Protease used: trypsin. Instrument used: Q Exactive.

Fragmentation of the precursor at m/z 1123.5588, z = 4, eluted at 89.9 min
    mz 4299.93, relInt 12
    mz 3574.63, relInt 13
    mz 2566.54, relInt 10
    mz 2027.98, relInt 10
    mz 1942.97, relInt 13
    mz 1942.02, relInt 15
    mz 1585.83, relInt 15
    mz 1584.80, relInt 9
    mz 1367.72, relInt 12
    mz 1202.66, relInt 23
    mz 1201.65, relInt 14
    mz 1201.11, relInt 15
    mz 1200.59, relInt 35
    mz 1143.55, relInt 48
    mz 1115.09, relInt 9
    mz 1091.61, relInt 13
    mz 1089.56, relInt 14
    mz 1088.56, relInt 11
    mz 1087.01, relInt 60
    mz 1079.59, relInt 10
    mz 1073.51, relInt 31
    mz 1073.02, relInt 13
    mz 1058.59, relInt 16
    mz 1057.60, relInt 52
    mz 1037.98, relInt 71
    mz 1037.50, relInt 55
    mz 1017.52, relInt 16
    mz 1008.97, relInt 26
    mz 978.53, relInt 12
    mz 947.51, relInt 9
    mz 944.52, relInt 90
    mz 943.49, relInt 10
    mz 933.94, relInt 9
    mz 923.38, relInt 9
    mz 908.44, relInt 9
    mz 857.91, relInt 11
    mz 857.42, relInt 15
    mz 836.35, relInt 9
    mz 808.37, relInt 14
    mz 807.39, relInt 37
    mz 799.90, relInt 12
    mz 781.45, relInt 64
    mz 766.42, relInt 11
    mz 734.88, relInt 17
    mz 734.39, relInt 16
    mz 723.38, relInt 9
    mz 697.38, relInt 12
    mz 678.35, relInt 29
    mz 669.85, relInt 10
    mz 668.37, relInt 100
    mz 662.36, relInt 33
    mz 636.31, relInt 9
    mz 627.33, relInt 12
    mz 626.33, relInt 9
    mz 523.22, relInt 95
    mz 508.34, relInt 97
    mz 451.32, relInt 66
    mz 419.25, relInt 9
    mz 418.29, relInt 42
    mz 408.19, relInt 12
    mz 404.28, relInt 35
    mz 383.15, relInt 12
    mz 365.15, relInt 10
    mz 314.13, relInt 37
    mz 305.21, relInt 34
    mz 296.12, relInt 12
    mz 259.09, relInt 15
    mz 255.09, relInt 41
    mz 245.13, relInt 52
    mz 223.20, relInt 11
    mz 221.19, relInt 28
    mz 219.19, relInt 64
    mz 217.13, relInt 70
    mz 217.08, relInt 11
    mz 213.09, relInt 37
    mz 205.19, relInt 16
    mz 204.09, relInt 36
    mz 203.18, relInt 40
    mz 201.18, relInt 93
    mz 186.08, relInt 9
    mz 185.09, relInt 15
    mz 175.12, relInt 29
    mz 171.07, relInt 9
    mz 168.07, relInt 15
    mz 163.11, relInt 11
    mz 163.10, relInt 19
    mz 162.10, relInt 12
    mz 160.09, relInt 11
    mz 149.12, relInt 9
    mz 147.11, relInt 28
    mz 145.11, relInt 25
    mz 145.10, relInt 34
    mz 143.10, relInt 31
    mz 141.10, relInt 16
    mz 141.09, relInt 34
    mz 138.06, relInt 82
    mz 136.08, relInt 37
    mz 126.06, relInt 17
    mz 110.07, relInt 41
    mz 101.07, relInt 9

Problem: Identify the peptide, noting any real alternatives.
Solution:
1. [iTRAQ8plex]-NMQEPIALHEMDTSN[Deamidated]GVLLPFYDPDTSIIYLC[Carbamidomethyl]GK[iTRAQ8plex] (confidence 85%)

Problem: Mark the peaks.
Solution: 101.07 (imm. Q); 110.07 (imm. H); 136.08 (imm. Y); 296.12 (PDT-H2O internal); 305.21 (cleaved tag); 314.13 (PDT internal); 408.19 (PFY internal); 419.25 (b(1)); 451.32 (y(1)); 508.34 (y(2)); 523.22 (PFYD internal); 627.33 (PDTSII internal); 668.37 (y(3)); 669.85 (b(9)++); 678.35 (b(3)); 734.39 (b(10)++); 734.88 (b(10)++ isotope); 781.45 (y(4)); 799.90 (b(11)++); 807.39 (b(4)); 857.42 (b(12)++); 944.52 (y(5)); 1008.97 (b(15)++); 1017.52 (b(6)); 1057.60 (y(6)); 1087.01 (b(17)++); 1088.56 (b(7)); 1089.56 (b(7) isotope); 1143.55 (b(18)++); 1201.65 (b(8)); 2027.98 (y(33)-H2O++)